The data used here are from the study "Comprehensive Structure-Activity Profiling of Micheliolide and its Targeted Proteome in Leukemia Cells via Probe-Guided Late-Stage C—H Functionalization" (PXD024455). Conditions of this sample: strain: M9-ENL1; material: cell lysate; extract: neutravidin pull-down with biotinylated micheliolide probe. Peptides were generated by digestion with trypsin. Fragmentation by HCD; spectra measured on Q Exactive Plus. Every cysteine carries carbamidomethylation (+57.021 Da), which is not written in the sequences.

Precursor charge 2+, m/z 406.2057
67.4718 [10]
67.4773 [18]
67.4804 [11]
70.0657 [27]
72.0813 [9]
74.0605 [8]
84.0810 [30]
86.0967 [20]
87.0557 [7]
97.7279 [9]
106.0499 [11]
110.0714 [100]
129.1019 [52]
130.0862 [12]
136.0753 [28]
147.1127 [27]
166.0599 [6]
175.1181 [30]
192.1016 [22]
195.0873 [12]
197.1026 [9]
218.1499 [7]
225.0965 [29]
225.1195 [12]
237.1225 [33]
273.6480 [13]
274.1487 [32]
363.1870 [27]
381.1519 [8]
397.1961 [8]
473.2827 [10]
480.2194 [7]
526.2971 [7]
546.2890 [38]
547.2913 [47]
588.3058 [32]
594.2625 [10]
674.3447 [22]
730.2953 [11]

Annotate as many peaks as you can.
147.1127 y_1, 218.1499 y_2, 546.2890 y_5, 273.6480 y_5 2+, 674.3447 y_7, 195.0873 b_2, 381.1519 b_4, 480.2194 b_5, 594.2625 b_6, 129.1019 y_1-H2O, 130.0862 y_1-NH3, 72.0813 imm V, 84.0810 imm K-NH3, 87.0557 imm N, 110.0714 imm H

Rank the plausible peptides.
1. HGADVNAK (prob. 0.99)

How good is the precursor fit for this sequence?
A theoretical m/z of 406.2065 puts the error at -1.9 ppm.

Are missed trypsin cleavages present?
There are none.

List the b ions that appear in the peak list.
b2, b4, b5 and b6.

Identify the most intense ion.
The annotation at m/z 110.0714 is imm H, which stands for the immonium ion of histidine.